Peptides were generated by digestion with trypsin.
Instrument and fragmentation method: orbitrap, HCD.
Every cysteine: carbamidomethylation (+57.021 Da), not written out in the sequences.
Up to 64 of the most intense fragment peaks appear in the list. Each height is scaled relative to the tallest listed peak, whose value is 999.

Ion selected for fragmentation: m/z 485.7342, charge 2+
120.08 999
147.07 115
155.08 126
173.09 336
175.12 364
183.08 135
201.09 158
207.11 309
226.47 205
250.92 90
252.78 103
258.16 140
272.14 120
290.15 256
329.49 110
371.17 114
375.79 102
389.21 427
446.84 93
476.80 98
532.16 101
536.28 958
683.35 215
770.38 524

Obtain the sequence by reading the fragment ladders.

Neutral precursor mass: 969.454 Da, from m/z 485.7342 at charge 2+.

Series: y; read from: C-terminus; start: water plus a proton (19.018):
y1 175.12: +156.10 = R
y2 290.15: +115.03 = D
y3 389.21: +99.06 = V
y4 536.28: +147.07 = F
y5 683.35: +147.07 = F
y6 770.38: +87.03 = S
MH+ exceeds the last y ion by 200.08, corresponding to tentatively A + E, order unknown

From these steps alone: [gap 200.08]SFFVDR.

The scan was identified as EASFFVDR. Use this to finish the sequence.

EA weighs 200.080, for the gap of 200.08.
Its calculated mass is 969.456 Da, and the precursor gives 969.454.

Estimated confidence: confident
Annotation: 120.08 [immonium F] | 536.28 [y4] | 770.38 [y6] | 389.21 [y3] | 175.12 [y1] | 173.09 [a2] | 290.15 [y2] | 683.35 [y5] | 201.09 [b2] | 183.08 [b2-18]